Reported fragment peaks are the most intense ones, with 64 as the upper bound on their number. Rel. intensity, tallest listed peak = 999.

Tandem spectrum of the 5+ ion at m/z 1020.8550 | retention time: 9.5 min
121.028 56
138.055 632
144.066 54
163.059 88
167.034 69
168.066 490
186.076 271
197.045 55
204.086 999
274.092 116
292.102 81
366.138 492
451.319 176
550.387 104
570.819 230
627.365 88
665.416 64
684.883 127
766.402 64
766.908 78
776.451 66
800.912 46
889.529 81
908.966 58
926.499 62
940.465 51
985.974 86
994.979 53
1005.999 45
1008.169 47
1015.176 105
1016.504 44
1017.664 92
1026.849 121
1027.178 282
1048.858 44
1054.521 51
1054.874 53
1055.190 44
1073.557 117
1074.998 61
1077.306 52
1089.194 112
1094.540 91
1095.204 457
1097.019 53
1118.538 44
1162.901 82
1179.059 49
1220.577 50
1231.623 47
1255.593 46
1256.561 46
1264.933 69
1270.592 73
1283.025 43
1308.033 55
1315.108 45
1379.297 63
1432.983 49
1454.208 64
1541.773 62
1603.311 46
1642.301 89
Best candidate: [TMTpro]-DGSIVIHNLDYSDNGTFTC[Carbamidomethyl]DVK[TMTpro] carrying about 2020 Da of N-glycan of unsettled composition, taking the precursor as the M+2 isotope peak
Confidence in the match: 90%
Measured neutral mass: 5099.239 Da
Peaks accounted for:
138.06 ox HexNAc fragment
144.07 ox HexNAc fragment
168.07 ox HexNAc-2H2O
186.08 ox HexNAc-H2O
204.09 ox HexNAc
366.14 ox HexHexNAc
451.32 y1
550.39 y2
570.82 b8 2+
627.37 b9 2+
665.42 y3
684.88 b10 2+
766.40 b11 2+
766.91 b11 2+ 13C
776.45 b5
800.91 b12-H2O 2+
889.53 b6
926.50 y5
994.98 b16-NH3 2+
1026.85 Y0 3+
1027.18 Y0 3+ 13C
1073.56 y6
1094.54 Y1 3+
1118.54 b18-H2O 2+
1231.62 y8
1256.56 b20-NH3 2+

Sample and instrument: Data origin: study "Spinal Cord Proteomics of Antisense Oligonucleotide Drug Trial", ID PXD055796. The sample was taken from Homo sapiens. enzyme=trypsin. Fragmentation was carried out by HCD, with Orbitrap Astral as the instrument.